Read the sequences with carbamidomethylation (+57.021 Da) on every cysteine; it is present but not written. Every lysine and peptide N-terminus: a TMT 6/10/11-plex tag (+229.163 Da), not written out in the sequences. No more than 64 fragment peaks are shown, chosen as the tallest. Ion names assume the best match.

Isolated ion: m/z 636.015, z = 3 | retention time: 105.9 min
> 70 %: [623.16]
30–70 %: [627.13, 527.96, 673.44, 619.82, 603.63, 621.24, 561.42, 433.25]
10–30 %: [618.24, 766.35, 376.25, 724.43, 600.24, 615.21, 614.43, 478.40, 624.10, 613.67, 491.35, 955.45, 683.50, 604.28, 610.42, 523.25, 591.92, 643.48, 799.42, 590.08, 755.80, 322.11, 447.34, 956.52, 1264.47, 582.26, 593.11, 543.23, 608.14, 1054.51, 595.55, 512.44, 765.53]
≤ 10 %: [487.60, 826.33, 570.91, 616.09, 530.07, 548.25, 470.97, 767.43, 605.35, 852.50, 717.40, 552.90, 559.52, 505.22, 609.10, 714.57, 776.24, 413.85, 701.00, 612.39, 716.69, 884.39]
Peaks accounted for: 376.25: y1 +K, 433.25: y2 +G, 561.42: y3 +Q, 724.43: y4 +Y, 852.50: y5 +Q, 826.33: b5, 413.85: b5++, 955.45: b6 +E, 478.40: b6++, 1054.51: b7 +V, 527.96: b7++, 591.92: b8++ +Q, 673.44: b9++ +Y, 956.52: b6 M+1
ID: EQPELEVQYQGK, 0.90
Formula: C79[13C]8H138N18[15N]2O27
Theoretical neutral mass: 1905.0249 Da
Share of listed intensity explained: 27%
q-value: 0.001
Measured neutral mass: 1905.023 Da

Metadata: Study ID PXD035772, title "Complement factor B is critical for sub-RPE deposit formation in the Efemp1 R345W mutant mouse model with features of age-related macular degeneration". This one is from Mus musculus. Cleavage enzyme: trypsin. Instrument: Orbitrap Fusion Lumos (fragmentation by CID). Fragment m/z values are accurate only to about 0.5.